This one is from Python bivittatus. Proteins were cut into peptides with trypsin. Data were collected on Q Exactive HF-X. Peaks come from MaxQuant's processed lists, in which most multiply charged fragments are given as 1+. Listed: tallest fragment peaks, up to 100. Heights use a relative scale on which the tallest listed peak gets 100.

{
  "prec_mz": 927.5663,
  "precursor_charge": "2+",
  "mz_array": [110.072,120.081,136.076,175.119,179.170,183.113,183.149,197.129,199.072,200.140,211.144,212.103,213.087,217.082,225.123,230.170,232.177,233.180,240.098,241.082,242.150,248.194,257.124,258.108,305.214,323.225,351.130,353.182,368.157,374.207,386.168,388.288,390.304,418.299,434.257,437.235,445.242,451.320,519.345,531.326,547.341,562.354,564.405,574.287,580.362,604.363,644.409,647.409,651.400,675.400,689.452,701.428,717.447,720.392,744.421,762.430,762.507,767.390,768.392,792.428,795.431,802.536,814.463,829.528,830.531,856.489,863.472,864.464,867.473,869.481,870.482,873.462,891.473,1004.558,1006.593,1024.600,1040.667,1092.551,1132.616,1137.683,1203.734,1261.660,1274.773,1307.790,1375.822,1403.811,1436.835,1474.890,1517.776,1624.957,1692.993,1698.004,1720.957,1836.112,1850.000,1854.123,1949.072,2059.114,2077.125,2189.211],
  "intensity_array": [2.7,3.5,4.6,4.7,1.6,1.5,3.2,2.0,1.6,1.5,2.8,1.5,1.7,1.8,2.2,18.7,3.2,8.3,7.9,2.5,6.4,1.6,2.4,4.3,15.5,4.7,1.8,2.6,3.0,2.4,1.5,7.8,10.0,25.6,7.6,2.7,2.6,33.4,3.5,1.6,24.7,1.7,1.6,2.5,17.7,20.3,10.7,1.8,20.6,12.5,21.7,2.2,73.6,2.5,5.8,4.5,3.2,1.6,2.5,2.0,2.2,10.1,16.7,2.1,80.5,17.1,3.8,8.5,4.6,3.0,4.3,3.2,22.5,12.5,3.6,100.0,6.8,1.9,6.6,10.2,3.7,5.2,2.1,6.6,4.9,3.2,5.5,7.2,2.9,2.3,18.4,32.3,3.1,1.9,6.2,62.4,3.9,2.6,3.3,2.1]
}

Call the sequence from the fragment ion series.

A neutral mass of 1853.118 Da follows from the precursor at m/z 927.5663 with charge 2+.

Reading from the C-terminal end, the y series starts at water plus a proton (19.018):
y1 451.320: +432.302 = K(+304.21)
y2 580.362: +129.042 = E
y3 651.400: +71.038 = A
y4 814.463: +163.063 = Y
y6 1024.600: +210.137 = maybe L/I + P; order not shown
y7 1137.683: +113.083 = L/I
y9 1307.790: +170.107 = maybe A + V, or G + L/I; order not shown
y10 1436.835: +129.045 = E
Gap between the last y ion and the whole peptide (MH+): 417.29 = L/I with the terminal +304.21

b ions read from the N-terminal end; the starting point is a proton (1.007):
b1 418.299: +417.292 = L/I with the terminal +304.21
b2 547.341: +129.042 = E
b3 604.363: +57.022 = G
b4 717.447: +113.084 = L/I
b5 830.531: +113.084 = L/I
b7 1040.667: +210.136 = maybe L/I + P; order not shown
b8 1203.734: +163.067 = Y
b9 1274.773: +71.039 = A
b10 1403.811: +129.038 = E
Taking water and the last b ion from MH+ leaves 432.30 = K(+304.21)

What the steps support is (tmtpro)-LEGLL[gap 210.136]YAEK(tmtpro); they leave the rest open. Any L could be I.

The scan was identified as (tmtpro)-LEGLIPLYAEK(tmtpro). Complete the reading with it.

Gap 210.136 -> PL (210.137)
Total: 1853.116 Da calculated, 1853.118 Da from the precursor.

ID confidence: secure, 99%
Fragment assignments: y6+ at 1024.60, b5+ at 830.53, b4+ at 717.45, prec+ at 1854.12, y1+ at 451.32, b1+ at 418.30, b2+ at 547.34, a4+ at 689.45, y3+ at 651.40, b3+ at 604.36, y2+ at 580.36, y4+ at 814.46, tag ion at 305.21, y7+ at 1137.68, a5+ at 802.54, a1+ at 390.30, b7+ at 1040.67, y9+ at 1307.79, y10+ at 1436.84, a10+ at 1375.82, immonium Y at 136.08, b8+ at 1203.73, y6-H2O+ at 1006.59, a2+ at 519.35, b10+ at 1403.81, int IP-CO at 183.15, int IP at 211.14, int PLYA at 445.24, int PLYAE at 574.29, int PLY at 374.21, b9+ at 1274.77, y2-H2O+ at 562.35